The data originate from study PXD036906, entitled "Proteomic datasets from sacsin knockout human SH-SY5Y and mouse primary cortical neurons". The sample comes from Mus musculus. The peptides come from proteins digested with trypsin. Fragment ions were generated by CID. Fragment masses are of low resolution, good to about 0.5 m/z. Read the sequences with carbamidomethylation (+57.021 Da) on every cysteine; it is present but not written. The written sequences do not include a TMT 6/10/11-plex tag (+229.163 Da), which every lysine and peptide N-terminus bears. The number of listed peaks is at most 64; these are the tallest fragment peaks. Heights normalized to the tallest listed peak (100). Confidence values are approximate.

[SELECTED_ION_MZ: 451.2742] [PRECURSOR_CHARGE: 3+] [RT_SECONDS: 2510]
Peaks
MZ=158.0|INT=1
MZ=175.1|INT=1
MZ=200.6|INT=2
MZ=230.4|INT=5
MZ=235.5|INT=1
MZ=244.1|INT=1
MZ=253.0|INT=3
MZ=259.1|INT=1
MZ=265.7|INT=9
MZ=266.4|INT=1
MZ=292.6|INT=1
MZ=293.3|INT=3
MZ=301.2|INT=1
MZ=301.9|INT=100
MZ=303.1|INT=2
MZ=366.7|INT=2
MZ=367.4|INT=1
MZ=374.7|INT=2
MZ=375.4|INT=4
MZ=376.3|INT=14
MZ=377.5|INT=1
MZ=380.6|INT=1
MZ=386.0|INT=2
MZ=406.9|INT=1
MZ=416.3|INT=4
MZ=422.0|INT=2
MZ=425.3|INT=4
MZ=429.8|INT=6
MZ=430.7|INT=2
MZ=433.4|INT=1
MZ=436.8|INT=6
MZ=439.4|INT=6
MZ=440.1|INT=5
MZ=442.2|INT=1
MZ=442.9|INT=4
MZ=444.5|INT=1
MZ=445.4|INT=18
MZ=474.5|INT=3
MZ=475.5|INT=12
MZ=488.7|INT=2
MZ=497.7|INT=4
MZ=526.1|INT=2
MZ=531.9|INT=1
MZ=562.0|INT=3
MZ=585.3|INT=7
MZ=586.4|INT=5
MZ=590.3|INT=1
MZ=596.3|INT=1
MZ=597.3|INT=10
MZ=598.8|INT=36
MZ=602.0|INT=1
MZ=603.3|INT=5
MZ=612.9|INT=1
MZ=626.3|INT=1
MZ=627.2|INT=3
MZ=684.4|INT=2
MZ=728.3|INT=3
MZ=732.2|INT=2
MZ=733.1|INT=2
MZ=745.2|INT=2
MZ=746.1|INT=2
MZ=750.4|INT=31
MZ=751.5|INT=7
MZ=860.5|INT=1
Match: RTDFQVK (prob. 99%)
PTMs: only the fixed ones | Backbone bonds with an ion: 4 of 6 | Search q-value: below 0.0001 | Source protein: Numb-like protein (Numbl, O08919) | Location: 337-343 | Organism: Mus musculus | Precursor neutral mass: 1350.801 Da
Identified fragments: 301.9 = b_3++, 375.4 = b_4++, 376.3 = y_1, 439.4 = b_5++, 445.4 = precursor-H2O+++, 475.5 = y_2, 488.7 = b_6++, 603.3 = y_3, 750.4 = y_4, 751.5 = y_4 iso1